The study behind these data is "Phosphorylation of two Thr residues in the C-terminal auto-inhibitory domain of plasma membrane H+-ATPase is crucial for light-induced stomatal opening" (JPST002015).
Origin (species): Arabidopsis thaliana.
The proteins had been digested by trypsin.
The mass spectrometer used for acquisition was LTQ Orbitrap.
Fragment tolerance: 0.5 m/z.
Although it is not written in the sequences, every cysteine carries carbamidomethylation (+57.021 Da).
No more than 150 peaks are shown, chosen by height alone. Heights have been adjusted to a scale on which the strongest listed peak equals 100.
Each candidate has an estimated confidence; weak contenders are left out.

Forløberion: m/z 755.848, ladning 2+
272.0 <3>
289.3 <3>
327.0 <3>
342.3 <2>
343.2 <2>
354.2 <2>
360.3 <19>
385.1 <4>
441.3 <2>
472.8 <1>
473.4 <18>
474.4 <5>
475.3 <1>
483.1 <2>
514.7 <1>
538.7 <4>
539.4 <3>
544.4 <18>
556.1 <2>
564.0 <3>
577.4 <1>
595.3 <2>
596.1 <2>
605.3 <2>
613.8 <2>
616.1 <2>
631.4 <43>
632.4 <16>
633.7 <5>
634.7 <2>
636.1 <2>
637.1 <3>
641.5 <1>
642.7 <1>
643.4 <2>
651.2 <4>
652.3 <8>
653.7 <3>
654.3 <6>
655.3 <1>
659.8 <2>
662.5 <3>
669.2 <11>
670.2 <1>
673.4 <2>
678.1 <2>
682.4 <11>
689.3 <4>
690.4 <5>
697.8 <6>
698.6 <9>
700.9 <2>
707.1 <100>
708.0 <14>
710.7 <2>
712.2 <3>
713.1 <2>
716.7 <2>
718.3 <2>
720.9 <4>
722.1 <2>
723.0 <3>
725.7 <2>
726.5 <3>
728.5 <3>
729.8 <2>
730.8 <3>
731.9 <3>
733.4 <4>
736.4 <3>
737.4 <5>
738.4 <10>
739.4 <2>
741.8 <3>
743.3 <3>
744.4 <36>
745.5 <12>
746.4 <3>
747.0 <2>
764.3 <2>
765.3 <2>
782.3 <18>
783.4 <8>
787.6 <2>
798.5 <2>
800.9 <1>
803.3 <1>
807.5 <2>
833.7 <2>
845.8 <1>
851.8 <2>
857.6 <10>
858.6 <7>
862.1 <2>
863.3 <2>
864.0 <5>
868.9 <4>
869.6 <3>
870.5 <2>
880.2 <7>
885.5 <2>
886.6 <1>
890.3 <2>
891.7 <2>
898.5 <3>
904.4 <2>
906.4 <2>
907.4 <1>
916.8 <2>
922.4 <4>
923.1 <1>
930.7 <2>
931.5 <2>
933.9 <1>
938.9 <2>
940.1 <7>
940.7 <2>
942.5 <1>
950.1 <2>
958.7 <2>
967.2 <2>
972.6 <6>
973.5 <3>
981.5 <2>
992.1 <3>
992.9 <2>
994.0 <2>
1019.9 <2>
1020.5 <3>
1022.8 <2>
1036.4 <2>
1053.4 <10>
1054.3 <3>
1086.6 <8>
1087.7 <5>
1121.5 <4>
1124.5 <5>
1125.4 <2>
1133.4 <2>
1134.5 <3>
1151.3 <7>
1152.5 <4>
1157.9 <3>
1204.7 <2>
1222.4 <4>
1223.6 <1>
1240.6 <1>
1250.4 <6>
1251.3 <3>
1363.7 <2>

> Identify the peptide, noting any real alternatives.
1. GES(+79.97)ANDILSALANR | 99%

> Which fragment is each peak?
y2 = 289.3, y3 = 360.3, y4 = 473.4, y5 = 544.4, y6 = 631.4, y7 = 744.4, y8 = 857.6, y9 = 972.6, y10 = 1086.6, y7-18 = 726.5, b5-98 = 441.3, b6-17 = 637.1, b7-98 = 669.2, b8-98 = 782.3, b9-98 = 869.6, b10-18 = 1020.5, b11-98 = 1053.4, b11-17 = 1134.5, b12-98 = 1124.5, p-98^2 = 707.1, y4 13C = 474.4, y6 13C = 632.4, b7-98 13C = 670.2, y7 13C = 745.5, b8-98 13C = 783.4, y8 13C = 858.6, y9 13C = 973.5, b11-98 13C = 1054.3, y10 13C = 1087.7, b12-98 13C = 1125.4

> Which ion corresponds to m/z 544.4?
m/z 544.4 represents y5, namely the last 5 residues (ALANR), charge 1+.